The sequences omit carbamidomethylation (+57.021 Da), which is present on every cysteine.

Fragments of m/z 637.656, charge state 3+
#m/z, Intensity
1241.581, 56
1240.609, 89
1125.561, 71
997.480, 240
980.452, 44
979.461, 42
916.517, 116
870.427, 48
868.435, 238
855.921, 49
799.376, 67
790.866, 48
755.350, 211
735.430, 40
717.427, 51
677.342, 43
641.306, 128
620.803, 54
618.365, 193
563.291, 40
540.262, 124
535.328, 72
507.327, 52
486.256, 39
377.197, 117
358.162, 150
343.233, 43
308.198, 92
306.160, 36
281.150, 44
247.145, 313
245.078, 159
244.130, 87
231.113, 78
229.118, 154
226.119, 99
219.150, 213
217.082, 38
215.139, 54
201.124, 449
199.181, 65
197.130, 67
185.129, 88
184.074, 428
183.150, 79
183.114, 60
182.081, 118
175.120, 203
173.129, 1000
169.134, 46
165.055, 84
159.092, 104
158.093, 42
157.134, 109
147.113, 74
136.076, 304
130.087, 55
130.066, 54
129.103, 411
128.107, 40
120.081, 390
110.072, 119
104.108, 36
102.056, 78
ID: SLLDELDKELNTYAMR, 99%
Theoretical neutral mass: 1909.9455 Da; Cleavages seen: 13 of 15; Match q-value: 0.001; Source protein: Nucleolar protein 58 (nop-58, Q8X066); Position in protein: 170-185; Cleavage: one end was not made by the enzyme
Matched peaks:
- 102.06: imm(E)
- 136.08: imm(Y)
- 158.09: y(1)-NH3
- 173.13: a(2)
- 175.12: y(1)
- 183.11: b(2)-H2O
- 201.12: b(2)
- 217.08: internal DE-CO
- 229.12: internal LD
- 244.13: internal DK
- 245.08: internal DE
- 306.16: y(2)
- 358.16: internal LDE
- 377.20: y(3)
- 486.26: internal ELDK
- 540.26: y(4)
- 563.29: y(9)++
- 620.80: y(10)++
- 641.31: y(5)
- 677.34: y(11)++
- 755.35: y(6)
- 790.87: y(13)-NH3++
- 799.38: y(13)++
- 855.92: y(14)++
- 868.44: y(7)
- 979.46: y(8)-H2O
- 980.45: y(8)-NH3
- 997.48: y(8)
- 1125.56: y(9)
- 1240.61: y(10)

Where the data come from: The biological material was derived from Neurospora crassa. Sample details: strain: FGSC 2489; genotype: wild type; medium: Vogel's salts, pre-grown on 2% sucrose; treatment: D-xylose; dose: 2 mM; time: 2 minute. Digest: trypsin. Source instrument: Q Exactive.